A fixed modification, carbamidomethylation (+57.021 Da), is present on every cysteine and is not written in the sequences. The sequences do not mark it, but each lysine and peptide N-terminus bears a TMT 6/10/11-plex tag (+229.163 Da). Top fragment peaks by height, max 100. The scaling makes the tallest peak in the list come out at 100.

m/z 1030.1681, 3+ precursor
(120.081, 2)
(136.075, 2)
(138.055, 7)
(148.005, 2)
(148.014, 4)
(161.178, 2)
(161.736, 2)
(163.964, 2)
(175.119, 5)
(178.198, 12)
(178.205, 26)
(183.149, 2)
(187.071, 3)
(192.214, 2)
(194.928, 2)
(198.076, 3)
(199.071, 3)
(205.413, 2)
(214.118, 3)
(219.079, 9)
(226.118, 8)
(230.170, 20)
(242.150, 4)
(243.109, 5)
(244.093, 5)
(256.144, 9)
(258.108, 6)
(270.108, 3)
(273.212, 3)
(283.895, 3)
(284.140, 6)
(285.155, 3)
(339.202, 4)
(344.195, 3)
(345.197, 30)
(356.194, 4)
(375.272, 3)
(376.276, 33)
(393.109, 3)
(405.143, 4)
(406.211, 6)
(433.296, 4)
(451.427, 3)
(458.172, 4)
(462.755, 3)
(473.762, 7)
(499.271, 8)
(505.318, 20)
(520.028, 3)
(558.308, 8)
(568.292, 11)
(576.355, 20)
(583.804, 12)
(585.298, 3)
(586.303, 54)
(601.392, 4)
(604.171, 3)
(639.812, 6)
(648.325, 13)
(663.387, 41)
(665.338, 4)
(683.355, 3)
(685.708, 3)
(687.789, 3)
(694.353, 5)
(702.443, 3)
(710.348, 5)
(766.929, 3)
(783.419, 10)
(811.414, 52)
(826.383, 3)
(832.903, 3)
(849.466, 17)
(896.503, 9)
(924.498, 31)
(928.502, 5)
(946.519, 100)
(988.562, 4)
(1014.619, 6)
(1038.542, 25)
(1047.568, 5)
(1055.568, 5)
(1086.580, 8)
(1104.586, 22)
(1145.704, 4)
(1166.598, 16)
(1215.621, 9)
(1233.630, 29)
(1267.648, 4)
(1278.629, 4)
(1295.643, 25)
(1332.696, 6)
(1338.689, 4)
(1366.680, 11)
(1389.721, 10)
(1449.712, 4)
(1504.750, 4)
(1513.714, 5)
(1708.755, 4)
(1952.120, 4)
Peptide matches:
#1 DPGSPQLNQEAM[Oxidation]ADGVEGTPWSAEK, probability 99%
Formula: C126[13C]8H208N32[15N]2O47S | Monoisotopic mass: 3087.4861 Da | Mass error: -1.2 ppm | Protein's organism: Mus musculus
Annotation: 376.276 is y1; 505.318 is y2; 576.355 is y3; 663.387 is y4; 849.466 is y5; 946.519 is y6; 473.762 is y6²⁺; 1047.568 is y7; 1104.586 is y8; 1233.630 is y9; 1332.696 is y10; 1389.721 is y11; 1504.750 is y12; 345.197 is b1; 499.271 is b3; 586.303 is b4; 683.355 is b5; 811.414 is b6; 924.498 is b7; 1038.542 is b8; 1166.598 is b9; 1295.643 is b10; 1366.680 is b11; 1513.714 is b12; 928.502 is y6-H2O; 1086.580 is y8-H2O; 1215.621 is y9-H2O; 568.292 is b4-H2O; 665.338 is b5-H2O; 1449.712 is b12-CH4SO; 558.308 is a4; 783.419 is a6; 896.503 is a7; 1267.648 is a10; 1338.689 is a11; 187.071 is internal-AD; 219.079 is internal-AM[Oxidation]; 226.118 is internal-PQ; 242.150 is internal-QL; 243.109 is internal-NQ; 244.093 is internal-ADG; 256.144 is internal-PW-CO; 258.108 is internal-QE; 284.140 is internal-PW; 339.202 is internal-PQL; 356.194 is internal-QLN; 405.143 is internal-AM[Oxidation]AD; 710.348 is internal-PQLNQE; 230.170 is cleaved tag

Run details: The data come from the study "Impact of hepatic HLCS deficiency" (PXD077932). The sample derives from Mus musculus. Conditions of this sample: run type: fraction series; material: liver; genotype: Hlcs floxed; time: 24 h fasted; tmt mix: eGFP-injected control and iCre-injected Hlcs liver knockout; fraction: 20. Protease for the digest: trypsin. Instrument: Orbitrap Fusion Lumos, HCD.